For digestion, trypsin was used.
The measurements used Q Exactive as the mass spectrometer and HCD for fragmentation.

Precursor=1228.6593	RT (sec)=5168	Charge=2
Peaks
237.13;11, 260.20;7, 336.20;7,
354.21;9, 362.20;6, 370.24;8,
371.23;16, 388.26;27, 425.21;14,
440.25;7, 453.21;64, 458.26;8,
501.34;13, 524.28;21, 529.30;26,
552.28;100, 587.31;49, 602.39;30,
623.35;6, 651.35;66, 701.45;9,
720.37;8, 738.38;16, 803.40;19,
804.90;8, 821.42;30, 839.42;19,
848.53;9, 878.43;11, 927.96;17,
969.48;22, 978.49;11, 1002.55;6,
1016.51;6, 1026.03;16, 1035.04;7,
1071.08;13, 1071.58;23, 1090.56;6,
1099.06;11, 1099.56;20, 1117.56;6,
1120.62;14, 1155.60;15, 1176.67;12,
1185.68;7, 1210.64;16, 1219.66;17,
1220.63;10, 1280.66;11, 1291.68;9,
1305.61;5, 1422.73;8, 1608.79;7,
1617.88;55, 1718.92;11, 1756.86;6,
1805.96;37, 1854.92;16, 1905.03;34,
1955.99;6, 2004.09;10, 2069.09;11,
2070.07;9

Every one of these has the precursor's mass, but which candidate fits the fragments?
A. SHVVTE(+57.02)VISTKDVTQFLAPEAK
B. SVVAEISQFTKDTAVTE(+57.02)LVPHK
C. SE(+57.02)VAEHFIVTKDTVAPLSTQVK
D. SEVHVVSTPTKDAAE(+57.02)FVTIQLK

Which one? D, SEVHVVSTPTKDAAE(+57.02)FVTIQLK. Totals of matched b and y ions: 2 for A, 2 for B, 1 for C and 33 for D.

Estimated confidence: 90%
Ion assignments: 260.20 (y2 +LK) | 388.26 (y3 +Q) | 501.34 (y4 +I) | 602.39 (y5 +T) | 701.45 (y6 +V) | 848.53 (y7 +F) | 1176.67 (y10 +AAE(+57.02)) | 1291.68 (y11 +D) | 1617.88 (y14 +PTK) | 1718.92 (y15 +T) | 1805.96 (y16 +S) | 1905.03 (y17 +V) | 2004.09 (y18 +V) | 1002.55 (y18 2+) | 1071.08 (y19 2+ +H) | 1120.62 (y20 2+ +V) | 453.21 (b4) | 552.28 (b5 +V) | 651.35 (b6 +V) | 738.38 (b7 +S) | 839.42 (b8 +T) | 1280.66 (b12) | 1422.73 (b14 +AA) | 1608.79 (b15 +E(+57.02)) | 804.90 (b15 2+) | 878.43 (b16 2+ +F) | 1854.92 (b17 +V) | 927.96 (b17 2+) | 1955.99 (b18 +T) | 978.49 (b18 2+) | 1035.04 (b19 2+ +I) | 1099.06 (b20 2+ +Q) | 1155.60 (b21 2+ +L) | 370.24 (y3-H2O) | 371.23 (y3-NH3) | 720.37 (b7-H2O) | 821.42 (b8-H2O) | 969.48 (b18-H2O 2+) | 1026.03 (b19-H2O 2+) | 1090.56 (b20-NH3 2+) | 425.21 (a4) | 524.28 (a5) | 623.35 (a6) | 1219.66 (parent-H2O 2+) | 237.13 (internal-VH) | 336.20 (internal-VHV) | 1071.58 (y19 2+ isotope) | 1099.56 (b20 2+ isotope)